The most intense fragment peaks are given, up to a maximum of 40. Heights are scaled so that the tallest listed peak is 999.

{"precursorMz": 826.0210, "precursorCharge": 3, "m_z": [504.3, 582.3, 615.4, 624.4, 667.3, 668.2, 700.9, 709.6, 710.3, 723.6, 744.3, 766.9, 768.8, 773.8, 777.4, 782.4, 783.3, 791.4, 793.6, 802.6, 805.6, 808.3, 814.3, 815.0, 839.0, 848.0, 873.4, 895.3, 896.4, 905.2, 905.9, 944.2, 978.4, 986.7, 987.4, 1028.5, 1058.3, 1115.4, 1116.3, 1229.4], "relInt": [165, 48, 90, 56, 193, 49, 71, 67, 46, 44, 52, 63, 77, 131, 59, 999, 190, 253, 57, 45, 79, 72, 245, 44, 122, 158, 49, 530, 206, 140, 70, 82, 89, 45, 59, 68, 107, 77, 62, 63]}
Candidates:
  NKEQDEEASDTNGYIDYTNNR	99%
Modifications: none
Molecular formula: C100H150N30O44
Calculated monoisotopic mass: 2475.0422 Da
Precursor mass error: -0.4 ppm
Share of listed intensity explained: 72%
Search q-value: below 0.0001
Protein match: Uncharacterized protein (BEMITA_LOCUS8115, A0A9P0F4F2)
Position in protein: 139-159
Organism: Bemisia tabaci
Precursor neutral mass: 2475.041 Da
Residues whose order the peaks leave open: N1-E6, D10-T11, T18-R21
Assigned peaks:
* 504.3 = y4
* 624.4 = b11^2
* 667.3 = y5
* 668.2 = y5 iso1
* 723.6 = y12^2
* 744.3 = b6
* 766.9 = y13^2
* 782.4 = y6
* 783.3 = y6 iso1
* 791.4 = b14^2
* 802.6 = y14^2
* 839.0 = b15-H2O^2
* 848.0 = b15^2
* 873.4 = b7
* 895.3 = y7
* 896.4 = y7 iso1
* 905.2 = b16^2
* 944.2 = b8
* 1028.5 = b18-H2O^2
* 1058.3 = y8
* 1115.4 = y9
* 1116.3 = y9 iso1

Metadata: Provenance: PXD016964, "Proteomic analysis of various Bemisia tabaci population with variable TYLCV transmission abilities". Material from Bemisia tabaci was analysed. Experimental condition: material: whole adult insects; medium: cotton seedlings. Enzyme: trypsin. Acquired on LTQ Orbitrap Velos. Fragment tolerance: 0.5 m/z.